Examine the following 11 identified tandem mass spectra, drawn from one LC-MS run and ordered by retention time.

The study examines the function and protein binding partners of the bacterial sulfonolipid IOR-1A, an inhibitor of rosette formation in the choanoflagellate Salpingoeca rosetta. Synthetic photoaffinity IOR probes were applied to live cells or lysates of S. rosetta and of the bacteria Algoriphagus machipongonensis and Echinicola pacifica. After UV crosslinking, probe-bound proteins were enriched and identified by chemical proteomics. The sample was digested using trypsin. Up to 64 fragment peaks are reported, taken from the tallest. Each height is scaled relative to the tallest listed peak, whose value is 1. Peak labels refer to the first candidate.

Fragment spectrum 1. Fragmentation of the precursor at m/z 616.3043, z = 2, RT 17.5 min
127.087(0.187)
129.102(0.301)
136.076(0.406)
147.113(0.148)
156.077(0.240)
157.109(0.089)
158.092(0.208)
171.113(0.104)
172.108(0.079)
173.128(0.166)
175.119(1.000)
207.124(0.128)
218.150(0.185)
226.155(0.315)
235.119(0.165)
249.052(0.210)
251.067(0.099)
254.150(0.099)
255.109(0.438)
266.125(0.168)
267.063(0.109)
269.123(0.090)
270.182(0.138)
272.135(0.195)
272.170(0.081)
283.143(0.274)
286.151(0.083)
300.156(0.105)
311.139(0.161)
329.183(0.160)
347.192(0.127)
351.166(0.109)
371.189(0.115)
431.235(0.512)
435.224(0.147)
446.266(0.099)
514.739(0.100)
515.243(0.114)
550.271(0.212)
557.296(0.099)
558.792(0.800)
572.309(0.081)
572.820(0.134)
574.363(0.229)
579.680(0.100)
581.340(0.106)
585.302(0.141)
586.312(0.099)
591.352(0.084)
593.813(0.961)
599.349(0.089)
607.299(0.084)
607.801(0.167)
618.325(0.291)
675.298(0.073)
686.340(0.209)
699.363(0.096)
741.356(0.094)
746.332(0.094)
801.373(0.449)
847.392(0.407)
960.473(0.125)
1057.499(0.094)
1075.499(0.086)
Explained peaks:
- 175.119: y1 +R
- 431.235: y3 +QQ
- 675.298: y5 +ED
- 746.332: y6 +A
- 847.392: y7 +T
- 960.473: y8 +I
- 558.792: y9^2 +R
- 272.135: b2 +DR
- 557.296: b5 +ITA
- 686.340: b6 +E
- 801.373: b7 +D
- 1057.499: b9 +QQ
- 157.109: y1-H2O
- 158.092: y1-NH3
- 286.151: y2-NH3
- 550.271: y9-NH3^2
- 255.109: b2-NH3
- 607.299: prec-H2O^2
- 607.801: prec-NH3^2
Sequences that fit:
- DRITAEDQQR (prob. 99%)
Molecular formula: C48H82N18O20; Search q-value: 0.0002

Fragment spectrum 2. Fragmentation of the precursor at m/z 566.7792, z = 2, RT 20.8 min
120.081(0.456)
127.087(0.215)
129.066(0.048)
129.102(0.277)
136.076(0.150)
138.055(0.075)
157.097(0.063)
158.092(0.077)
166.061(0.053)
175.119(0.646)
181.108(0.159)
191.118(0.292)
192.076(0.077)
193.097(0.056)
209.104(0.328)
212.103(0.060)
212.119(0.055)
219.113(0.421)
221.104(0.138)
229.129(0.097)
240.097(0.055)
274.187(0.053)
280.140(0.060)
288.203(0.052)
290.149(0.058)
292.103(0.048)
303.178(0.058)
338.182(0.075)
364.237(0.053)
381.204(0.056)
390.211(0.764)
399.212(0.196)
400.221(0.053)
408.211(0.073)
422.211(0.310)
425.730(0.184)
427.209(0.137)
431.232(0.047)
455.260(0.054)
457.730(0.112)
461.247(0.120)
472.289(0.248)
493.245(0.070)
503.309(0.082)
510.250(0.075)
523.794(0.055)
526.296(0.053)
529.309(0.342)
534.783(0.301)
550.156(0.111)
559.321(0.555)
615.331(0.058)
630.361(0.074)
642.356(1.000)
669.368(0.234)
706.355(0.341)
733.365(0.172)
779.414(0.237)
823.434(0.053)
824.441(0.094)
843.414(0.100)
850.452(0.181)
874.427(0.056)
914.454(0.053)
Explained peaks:
- 175.119: y1 +R
- 274.187: y2 +V
- 472.289: y4 +PT
- 559.321: y5 +S
- 706.355: y6 +M(ox)
- 843.414: y7 +H
- 422.211: y7^2
- 914.454: y8 +A
- 457.730: y8^2
- 493.245: y9^2 +A
- 219.113: b2 +FA
- 290.149: b3 +A
- 427.209: b4 +H
- 158.092: y1-NH3
- 455.260: y4-NH3
- 642.356: y6-CH4SO
- 779.414: y7-CH4SO
- 390.211: y7-CH4SO^2
- 850.452: y8-CH4SO
- 425.730: y8-CH4SO^2
- 461.247: y9-CH4SO^2
- 191.118: a2
- 399.212: a4
- 534.783: prec-CH4SO^2
- 280.140: internal AAH
- 120.081: Imm-F
Sequences that fit:
- FAAHM(ox)SPTVR (prob. 90%)
Molecular formula: C49H77N15O14S; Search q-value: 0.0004

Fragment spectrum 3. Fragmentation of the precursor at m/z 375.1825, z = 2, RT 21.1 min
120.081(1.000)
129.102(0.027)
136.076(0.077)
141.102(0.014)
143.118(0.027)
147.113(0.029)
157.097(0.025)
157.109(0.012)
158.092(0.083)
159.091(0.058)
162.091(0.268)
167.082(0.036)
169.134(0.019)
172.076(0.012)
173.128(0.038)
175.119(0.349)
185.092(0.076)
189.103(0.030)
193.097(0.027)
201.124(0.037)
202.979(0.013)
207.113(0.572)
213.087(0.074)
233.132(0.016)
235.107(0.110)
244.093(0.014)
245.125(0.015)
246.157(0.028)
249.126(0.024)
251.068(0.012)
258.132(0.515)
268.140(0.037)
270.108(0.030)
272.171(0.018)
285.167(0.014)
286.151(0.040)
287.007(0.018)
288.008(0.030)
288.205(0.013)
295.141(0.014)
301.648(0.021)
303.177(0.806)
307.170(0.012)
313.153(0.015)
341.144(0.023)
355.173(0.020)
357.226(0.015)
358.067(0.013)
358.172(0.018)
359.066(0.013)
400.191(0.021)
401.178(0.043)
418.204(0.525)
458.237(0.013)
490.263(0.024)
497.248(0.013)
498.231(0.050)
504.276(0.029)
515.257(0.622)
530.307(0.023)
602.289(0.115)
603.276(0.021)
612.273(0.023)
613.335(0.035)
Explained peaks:
- 175.119: y1 +R
- 246.157: y2 +A
- 303.177: y3 +G
- 418.204: y4 +D
- 515.257: y5 +P
- 258.132: y5^2
- 602.289: y6 +S
- 301.648: y6^2
- 235.107: b2 +FS
- 157.109: y1-H2O
- 158.092: y1-NH3
- 285.167: y3-H2O
- 286.151: y3-NH3
- 400.191: y4-H2O
- 401.178: y4-NH3
- 497.248: y5-H2O
- 498.231: y5-NH3
- 249.126: y5-H2O^2
- 207.113: a2
- 157.097: internal SP-CO
- 167.082: internal SP-H2O
- 185.092: internal SP
- 213.087: internal PD
- 244.093: internal DGA
- 270.108: internal PDG
- 341.144: internal PDGA
- 120.081: Imm-F
Sequences that fit:
- FSPDGAR (prob. 99%)
Molecular formula: C32H48N10O11; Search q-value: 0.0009

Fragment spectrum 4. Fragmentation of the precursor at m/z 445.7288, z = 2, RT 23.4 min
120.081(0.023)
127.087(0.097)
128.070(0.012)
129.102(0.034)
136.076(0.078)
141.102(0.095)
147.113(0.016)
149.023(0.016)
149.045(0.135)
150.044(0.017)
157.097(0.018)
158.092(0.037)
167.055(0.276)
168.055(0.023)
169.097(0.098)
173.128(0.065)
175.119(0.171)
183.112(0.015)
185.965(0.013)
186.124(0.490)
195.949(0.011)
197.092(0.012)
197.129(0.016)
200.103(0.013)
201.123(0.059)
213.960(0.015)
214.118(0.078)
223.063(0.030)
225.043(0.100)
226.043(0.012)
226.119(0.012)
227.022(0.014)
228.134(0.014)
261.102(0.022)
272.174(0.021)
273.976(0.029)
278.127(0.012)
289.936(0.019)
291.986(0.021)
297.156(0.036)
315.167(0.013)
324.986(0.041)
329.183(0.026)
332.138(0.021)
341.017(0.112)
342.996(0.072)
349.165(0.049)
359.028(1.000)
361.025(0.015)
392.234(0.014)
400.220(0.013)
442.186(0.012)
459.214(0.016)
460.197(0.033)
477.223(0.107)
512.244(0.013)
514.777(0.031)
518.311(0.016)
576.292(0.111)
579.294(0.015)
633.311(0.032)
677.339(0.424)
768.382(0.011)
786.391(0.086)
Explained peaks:
- 175.119: y1 +R
- 278.127: y2 +C
- 349.165: y3 +A
- 477.223: y4 +Q
- 576.292: y5 +V
- 677.339: y6 +T
- 214.118: b2 +NV
- 315.167: b3 +T
- 158.092: y1-NH3
- 261.102: y2-NH3
- 332.138: y3-NH3
- 459.214: y4-H2O
- 460.197: y4-NH3
- 197.092: b2-NH3
- 297.156: b3-H2O
- 186.124: a2
- 329.183: internal TVQ
- 400.220: internal TVQA
Sequences that fit:
- NVTVQACR (prob. 90%)

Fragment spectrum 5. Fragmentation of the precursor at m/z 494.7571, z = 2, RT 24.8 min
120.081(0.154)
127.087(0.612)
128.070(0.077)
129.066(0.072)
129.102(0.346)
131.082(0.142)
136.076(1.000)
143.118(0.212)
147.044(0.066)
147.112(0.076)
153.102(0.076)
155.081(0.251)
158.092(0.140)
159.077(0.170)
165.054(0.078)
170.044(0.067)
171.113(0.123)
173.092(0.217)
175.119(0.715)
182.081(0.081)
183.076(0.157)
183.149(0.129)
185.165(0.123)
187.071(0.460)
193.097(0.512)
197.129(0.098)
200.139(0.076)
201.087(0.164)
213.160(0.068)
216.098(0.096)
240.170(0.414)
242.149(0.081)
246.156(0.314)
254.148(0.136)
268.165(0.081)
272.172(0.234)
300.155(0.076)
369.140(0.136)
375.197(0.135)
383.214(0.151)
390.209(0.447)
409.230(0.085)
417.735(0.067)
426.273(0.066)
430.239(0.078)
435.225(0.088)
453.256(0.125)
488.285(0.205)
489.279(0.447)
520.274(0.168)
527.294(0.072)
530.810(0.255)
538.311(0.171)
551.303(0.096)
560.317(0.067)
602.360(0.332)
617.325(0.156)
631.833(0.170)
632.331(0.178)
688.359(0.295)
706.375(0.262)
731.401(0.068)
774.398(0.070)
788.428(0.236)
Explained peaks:
- 175.119: y1 +R
- 390.209: y3 +SQ
- 489.279: y4 +V
- 602.360: y5 +L
- 731.401: y6 +E
- 788.428: y7 +G
- 430.239: y8^2 +A
- 201.087: b2 +EA
- 158.092: y1-NH3
- 183.076: b2-H2O
- 369.140: b4-H2O
- 173.092: a2
- 300.155: internal GEL
Sequences that fit:
- EAGELVSQR (prob. 99%)
Molecular formula: C40H69N13O16; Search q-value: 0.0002

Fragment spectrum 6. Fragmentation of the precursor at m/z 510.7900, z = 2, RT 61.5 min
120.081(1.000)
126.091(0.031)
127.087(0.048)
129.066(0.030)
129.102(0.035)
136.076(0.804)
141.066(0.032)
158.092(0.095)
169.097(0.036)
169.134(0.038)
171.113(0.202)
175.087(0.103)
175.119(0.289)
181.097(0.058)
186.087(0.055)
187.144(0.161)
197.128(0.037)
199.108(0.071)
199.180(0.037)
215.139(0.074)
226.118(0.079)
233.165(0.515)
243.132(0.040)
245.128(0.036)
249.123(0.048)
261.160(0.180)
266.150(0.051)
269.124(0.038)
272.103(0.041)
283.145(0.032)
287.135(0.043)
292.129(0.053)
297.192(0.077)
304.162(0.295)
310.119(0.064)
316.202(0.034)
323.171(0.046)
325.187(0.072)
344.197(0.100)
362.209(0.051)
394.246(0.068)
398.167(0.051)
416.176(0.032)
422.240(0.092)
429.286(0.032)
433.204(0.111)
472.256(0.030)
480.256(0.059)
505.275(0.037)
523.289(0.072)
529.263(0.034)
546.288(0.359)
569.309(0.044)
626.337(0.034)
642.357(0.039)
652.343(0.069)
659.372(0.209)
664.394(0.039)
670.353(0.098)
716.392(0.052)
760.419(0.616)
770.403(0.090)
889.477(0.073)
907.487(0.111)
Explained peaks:
- 175.119: y1 +R
- 304.162: y2 +E
- 433.204: y3 +E
- 546.288: y4 +I
- 659.372: y5 +I
- 760.419: y6 +T
- 907.487: y7 +F
- 261.160: b2 +LF
- 362.209: b3 +T
- 158.092: y1-NH3
- 287.135: y2-NH3
- 416.176: y3-NH3
- 529.263: y4-NH3
- 889.477: y7-H2O
- 344.197: b3-H2O
- 233.165: a2
- 187.144: internal TI-CO
- 197.128: internal TI-H2O
- 215.139: internal TI
- 243.132: internal IE
- 249.123: internal FT
- 120.081: Imm-F
Sequences that fit:
- LFTIIEER (prob. 99%)
Molecular formula: C47H77N11O14; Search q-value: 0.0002

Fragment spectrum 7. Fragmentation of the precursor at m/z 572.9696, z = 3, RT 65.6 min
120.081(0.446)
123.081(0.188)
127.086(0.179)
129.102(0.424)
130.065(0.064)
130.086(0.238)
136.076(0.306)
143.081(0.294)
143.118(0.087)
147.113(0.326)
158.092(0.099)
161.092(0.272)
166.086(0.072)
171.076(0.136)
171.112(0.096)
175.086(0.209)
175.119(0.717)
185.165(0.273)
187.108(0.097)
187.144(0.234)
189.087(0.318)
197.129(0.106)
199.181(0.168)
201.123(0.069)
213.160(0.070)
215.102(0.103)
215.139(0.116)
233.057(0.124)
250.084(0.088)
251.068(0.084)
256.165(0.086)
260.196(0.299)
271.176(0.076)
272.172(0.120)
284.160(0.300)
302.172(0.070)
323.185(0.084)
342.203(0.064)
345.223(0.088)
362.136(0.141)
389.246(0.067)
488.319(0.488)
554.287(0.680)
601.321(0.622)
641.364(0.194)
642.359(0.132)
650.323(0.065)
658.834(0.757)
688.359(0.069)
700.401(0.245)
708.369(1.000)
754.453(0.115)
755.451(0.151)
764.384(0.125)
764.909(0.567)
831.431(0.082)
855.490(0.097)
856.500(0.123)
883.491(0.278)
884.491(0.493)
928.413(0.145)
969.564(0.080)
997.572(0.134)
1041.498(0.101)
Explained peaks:
- 175.119: y1 +R
- 488.319: y4 +VTI
- 700.401: y6 +PD
- 601.321: y10^2
- 658.834: y11^2 +D
- 708.369: y12^2 +V
- 764.909: y13^2 +I
- 189.087: b2 +ST
- 302.172: b3 +I
- 158.092: y1-NH3
- 271.176: y2-NH3
- 650.323: y11-NH3^2
- 171.076: b2-H2O
- 284.160: b3-H2O
- 161.092: a2
- 185.165: internal IV-CO
- 187.108: internal VD-CO
- 187.144: internal TI-CO
- 197.129: internal TI-H2O
- 201.123: internal VT
- 213.160: internal IV
- 215.102: internal VD
- 215.139: internal TI
Sequences that fit:
- STIVDCLREPDVTIR (prob. 90%)

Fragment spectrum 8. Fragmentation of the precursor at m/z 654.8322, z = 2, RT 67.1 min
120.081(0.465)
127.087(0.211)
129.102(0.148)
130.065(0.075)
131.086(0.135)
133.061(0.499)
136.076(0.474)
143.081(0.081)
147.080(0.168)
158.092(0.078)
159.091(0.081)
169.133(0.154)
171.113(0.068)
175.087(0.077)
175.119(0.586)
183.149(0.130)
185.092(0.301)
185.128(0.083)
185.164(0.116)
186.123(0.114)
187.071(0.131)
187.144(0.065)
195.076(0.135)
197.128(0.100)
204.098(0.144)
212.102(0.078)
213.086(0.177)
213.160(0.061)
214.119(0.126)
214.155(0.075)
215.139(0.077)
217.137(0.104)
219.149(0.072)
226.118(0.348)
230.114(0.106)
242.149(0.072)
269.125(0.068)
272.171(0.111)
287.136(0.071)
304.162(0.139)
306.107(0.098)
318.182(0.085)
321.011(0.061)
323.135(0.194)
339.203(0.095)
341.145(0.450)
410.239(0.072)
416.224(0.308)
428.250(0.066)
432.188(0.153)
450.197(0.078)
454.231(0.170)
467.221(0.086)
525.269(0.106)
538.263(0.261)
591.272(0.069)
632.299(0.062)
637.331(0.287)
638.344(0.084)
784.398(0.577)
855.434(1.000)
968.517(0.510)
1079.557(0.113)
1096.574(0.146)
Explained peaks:
- 175.119: y1 +R
- 304.162: y2 +E
- 467.221: y3 +Y
- 538.263: y4 +A
- 637.331: y5 +V
- 784.398: y6 +F
- 855.434: y7 +A
- 968.517: y8 +L
- 1096.574: y9 +Q
- 213.086: b2 +DP
- 341.145: b3 +Q
- 454.231: b4 +L
- 525.269: b5 +A
- 158.092: y1-NH3
- 287.136: y2-NH3
- 450.197: y3-NH3
- 1079.557: y9-NH3
- 195.076: b2-H2O
- 323.135: b3-H2O
- 185.092: a2
- 171.113: internal VA
- 185.128: internal LA
- 214.155: internal QL-CO
- 226.118: internal PQ
- 242.149: internal QL
- 318.182: internal AFV
- 339.203: internal PQL
- 410.239: internal PQLA
- 120.081: Imm-F
- 136.076: Imm-Y
Sequences that fit:
- DPQLAFVAYER (prob. 99%)
Molecular formula: C60H89N15O18; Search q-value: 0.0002

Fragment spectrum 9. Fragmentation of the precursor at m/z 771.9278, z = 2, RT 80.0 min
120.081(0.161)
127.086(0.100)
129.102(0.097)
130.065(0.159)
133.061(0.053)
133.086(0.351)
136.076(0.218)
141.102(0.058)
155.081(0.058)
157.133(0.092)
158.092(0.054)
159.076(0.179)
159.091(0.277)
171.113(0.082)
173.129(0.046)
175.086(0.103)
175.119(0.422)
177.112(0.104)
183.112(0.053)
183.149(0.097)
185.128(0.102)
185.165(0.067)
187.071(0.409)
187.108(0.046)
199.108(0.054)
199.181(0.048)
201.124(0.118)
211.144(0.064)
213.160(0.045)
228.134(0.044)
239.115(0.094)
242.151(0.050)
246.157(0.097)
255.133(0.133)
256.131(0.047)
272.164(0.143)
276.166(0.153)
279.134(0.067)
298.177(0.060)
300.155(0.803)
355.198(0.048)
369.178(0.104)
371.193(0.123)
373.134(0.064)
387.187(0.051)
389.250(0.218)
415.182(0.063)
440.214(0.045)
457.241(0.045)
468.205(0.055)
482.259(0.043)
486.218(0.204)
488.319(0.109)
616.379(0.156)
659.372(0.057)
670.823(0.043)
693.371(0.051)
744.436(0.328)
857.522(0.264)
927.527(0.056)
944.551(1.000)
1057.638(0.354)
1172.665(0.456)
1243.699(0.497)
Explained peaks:
- 175.119: y1 +R
- 276.166: y2 +T
- 389.250: y3 +L
- 488.319: y4 +V
- 616.379: y5 +Q
- 744.436: y6 +Q
- 857.522: y7 +L
- 944.551: y8 +S
- 1057.638: y9 +I
- 1172.665: y10 +D
- 1243.699: y11 +A
- 187.071: b2 +DA
- 300.155: b3 +I
- 371.193: b4 +A
- 486.218: b5 +D
- 158.092: y1-NH3
- 927.527: y8-NH3
- 468.205: b5-H2O
- 159.076: a2
- 272.164: a3
- 157.133: internal AI-CO
- 173.129: internal IS-CO
- 183.112: internal IS-H2O
- 185.128: internal AI
- 185.165: internal VL-CO
- 201.124: internal IS
- 213.160: internal VL
- 228.134: internal QV
- 242.151: internal LQ
- 387.187: internal ADIS
- 457.241: internal SLQQ
Sequences that fit:
- DAIADISLQQVLTR (prob. 99%)
Molecular formula: C66H115N19O23; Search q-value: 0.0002

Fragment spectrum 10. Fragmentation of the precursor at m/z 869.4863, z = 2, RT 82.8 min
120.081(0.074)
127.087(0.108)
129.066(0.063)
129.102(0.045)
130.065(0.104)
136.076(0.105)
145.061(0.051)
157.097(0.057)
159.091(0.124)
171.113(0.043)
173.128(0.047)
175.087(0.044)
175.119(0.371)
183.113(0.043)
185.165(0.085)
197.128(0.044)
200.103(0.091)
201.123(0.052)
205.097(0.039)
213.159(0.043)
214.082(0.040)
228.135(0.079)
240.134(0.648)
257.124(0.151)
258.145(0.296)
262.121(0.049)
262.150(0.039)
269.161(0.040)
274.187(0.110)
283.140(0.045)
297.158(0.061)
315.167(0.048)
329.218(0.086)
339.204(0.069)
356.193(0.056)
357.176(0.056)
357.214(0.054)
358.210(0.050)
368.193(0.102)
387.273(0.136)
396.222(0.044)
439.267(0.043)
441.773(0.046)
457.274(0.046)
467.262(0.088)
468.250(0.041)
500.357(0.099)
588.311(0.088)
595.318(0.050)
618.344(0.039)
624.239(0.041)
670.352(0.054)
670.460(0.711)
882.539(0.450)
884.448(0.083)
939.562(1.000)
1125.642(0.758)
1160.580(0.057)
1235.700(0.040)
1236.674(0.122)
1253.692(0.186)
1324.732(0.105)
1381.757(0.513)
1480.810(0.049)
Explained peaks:
- 175.119: y1 +R
- 274.187: y2 +V
- 387.273: y3 +L
- 500.357: y4 +L
- 670.460: y6 +GL
- 882.539: y8 +PD
- 441.773: y8^2
- 939.562: y9 +G
- 1125.642: y10 +W
- 1253.692: y11 +Q
- 1324.732: y12 +A
- 1381.757: y13 +G
- 1480.810: y14 +V
- 145.061: b2 +GS
- 258.145: b3 +L
- 357.214: b4 +V
- 1235.700: y11-H2O
- 1236.674: y11-NH3
- 618.344: y11-H2O^2
- 240.134: b3-H2O
- 339.204: b4-H2O
- 396.222: b5-H2O
- 467.262: b6-H2O
- 595.318: b7-H2O
- 329.218: a4
- 129.066: internal GA
- 129.102: internal VG-CO
- 157.097: internal VG
- 171.113: internal GL
- 173.128: internal SL-CO
- 183.113: internal SL-H2O
- 185.165: internal LV-CO
- 200.103: internal AQ
- 201.123: internal SL
- 213.159: internal LV
- 228.135: internal VGA
- 257.124: internal GAQ
- 356.193: internal VGAQ
- 159.091: Imm-W
Sequences that fit:
- GSLVGAQWGPDGLLLVR (prob. 99%)
Molecular formula: C79H128N22O22; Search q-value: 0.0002

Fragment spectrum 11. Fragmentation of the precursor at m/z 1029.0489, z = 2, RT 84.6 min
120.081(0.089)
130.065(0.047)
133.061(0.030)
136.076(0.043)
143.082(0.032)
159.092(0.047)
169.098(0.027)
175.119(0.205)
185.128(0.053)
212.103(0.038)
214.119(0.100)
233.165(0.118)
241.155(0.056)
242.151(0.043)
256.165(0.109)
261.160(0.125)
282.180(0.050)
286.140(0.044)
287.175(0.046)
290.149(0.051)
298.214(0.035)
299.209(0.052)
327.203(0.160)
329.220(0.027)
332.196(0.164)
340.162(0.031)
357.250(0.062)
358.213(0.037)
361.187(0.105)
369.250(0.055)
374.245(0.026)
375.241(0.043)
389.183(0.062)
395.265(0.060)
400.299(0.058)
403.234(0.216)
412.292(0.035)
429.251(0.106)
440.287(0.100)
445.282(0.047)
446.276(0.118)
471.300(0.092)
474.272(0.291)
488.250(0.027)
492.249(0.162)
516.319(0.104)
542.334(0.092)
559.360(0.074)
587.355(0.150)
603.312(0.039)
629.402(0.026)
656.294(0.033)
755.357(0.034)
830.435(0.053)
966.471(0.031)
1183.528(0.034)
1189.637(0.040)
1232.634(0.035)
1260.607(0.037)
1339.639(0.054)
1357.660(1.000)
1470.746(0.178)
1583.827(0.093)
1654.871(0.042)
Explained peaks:
- 175.119: y1 +R
- 290.149: y2 +D
- 603.312: y5 +AEL
- 830.435: y7 +QV
- 1260.607: y11
- 1357.660: y12 +P
- 1470.746: y13 +L
- 1583.827: y14 +L
- 261.160: b2 +FI
- 332.196: b3 +A
- 403.234: b4 +A
- 474.272: b5 +A
- 587.355: b6 +L
- 1654.871: b16
- 1339.639: y12-H2O
- 233.165: a2
- 375.241: a4
- 446.276: a5
- 559.360: a6
- 143.082: internal AA
- 185.128: internal IA
- 214.119: internal AAA
- 256.165: internal IAA
- 298.214: internal ALL
- 327.203: internal IAAA
- 369.250: internal AALL
- 395.265: internal ALLP
- 120.081: Imm-F
Sequences that fit:
- FIAAALLPTEAEQVAELDR (prob. 99%)
Molecular formula: C92H149N23O30; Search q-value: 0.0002